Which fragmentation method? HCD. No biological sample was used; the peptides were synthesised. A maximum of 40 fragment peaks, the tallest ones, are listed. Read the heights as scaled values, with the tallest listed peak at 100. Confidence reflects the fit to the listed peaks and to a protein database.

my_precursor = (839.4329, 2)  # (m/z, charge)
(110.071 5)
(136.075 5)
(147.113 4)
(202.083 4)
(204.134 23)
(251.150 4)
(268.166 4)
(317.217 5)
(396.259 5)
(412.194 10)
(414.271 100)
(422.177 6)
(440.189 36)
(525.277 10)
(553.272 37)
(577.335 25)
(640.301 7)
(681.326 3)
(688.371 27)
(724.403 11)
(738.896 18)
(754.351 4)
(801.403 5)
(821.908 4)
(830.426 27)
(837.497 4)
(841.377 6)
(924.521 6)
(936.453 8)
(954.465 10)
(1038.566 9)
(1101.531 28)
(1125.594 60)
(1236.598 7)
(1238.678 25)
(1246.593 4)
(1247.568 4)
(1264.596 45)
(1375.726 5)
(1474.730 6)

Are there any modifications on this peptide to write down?
The answer is no.

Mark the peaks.
414.271 -> y4, 1125.594 -> y10, 1264.596 -> b11, 553.272 -> b5, 440.189 -> b4, 1101.531 -> b10, 688.371 -> y12++, 830.426 -> precursor-H2O++, 577.335 -> y5, 1238.678 -> y11, 204.134 -> y2, 738.896 -> y13++, 724.403 -> y6, 412.194 -> a4, 525.277 -> a5, 954.465 -> b9, 1038.566 -> y9, 936.453 -> b9-H2O, 640.301 -> b6, 1236.598 -> a11, 924.521 -> y8, 1474.730 -> b13, 841.377 -> b8, 422.177 -> b4-H2O, 396.259 -> y4-H2O, 110.071 -> H immonium, 136.075 -> Y immonium, 317.217 -> y3, 1375.726 -> y12, 202.083 -> b2, 147.113 -> y1, 754.351 -> b7, 1247.568 -> b11-NH3, 268.166 -> internal PLG, 1246.593 -> b11-H2O, 251.150 -> internal HI, 681.326 -> b12++

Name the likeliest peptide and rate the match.
* SNTHISNSLFYPLGK 99%

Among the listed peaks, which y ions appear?
y1, y2, y3, y4, y5, y6, y8, y9, y10, y11, y12 and y13.

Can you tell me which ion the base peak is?
The m/z 414.271 peak is y4, meaning the last 4 residues (PLGK), charge 1+.

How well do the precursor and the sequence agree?
The theoretical value, m/z 839.4334, yields a relative error of -0.6 ppm.